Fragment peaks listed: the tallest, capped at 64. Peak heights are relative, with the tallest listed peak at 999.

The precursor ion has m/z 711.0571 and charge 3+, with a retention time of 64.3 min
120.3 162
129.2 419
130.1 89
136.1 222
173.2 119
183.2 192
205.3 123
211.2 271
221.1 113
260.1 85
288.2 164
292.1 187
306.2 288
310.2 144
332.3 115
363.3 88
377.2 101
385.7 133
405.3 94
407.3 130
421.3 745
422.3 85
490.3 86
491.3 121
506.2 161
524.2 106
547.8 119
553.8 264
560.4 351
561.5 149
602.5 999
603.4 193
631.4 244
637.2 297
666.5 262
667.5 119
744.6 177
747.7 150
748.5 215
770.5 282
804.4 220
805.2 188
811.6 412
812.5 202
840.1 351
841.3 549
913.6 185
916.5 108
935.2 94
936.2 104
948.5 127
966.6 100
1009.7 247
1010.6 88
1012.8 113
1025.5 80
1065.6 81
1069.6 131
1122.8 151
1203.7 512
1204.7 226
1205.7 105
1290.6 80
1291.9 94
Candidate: FGTFALYKPPPAPLAPSTAGK [0.99]
PTMs: none
Chemical formula: C103H155N23O26
Monoisotopic mass: 2130.1514 Da
Precursor error: -0.9 ppm
Intensity explained: 56%
Cleavages seen: 12 of 20
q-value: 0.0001
Fragment assignments:
* 129.2 = y1-H2O
* 136.1 = imm Y
* 205.3 = b2
* 288.2 = b3-H2O
* 306.2 = b3
* 421.3 = y9²⁺
* 524.2 = b5
* 553.8 = y12²⁺
* 560.4 = y6
* 561.5 = y6 iso1
* 602.5 = y13²⁺
* 631.4 = y7
* 666.5 = y14²⁺
* 744.6 = y8
* 804.4 = y16²⁺
* 840.1 = y17²⁺
* 841.3 = y9
* 913.6 = y18²⁺
* 1009.7 = y11
* 1010.6 = y11 iso1
* 1025.5 = b9
* 1122.8 = b10
* 1203.7 = y13
* 1204.7 = y13 iso1
* 1290.6 = b12

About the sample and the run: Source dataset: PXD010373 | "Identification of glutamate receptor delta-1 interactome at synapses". The sample material stems from Mus musculus. Recorded for this sample: strain: Swiss; material: brain synaptic membrane fraction; time: postnatal day 15; extract: immunoprecipitation, on-bead tryptic digest. The digesting enzyme was trypsin. Instrument: Orbitrap Fusion Lumos; fragmentation: HCD. Fragment masses are of low resolution, good to about 0.5 m/z.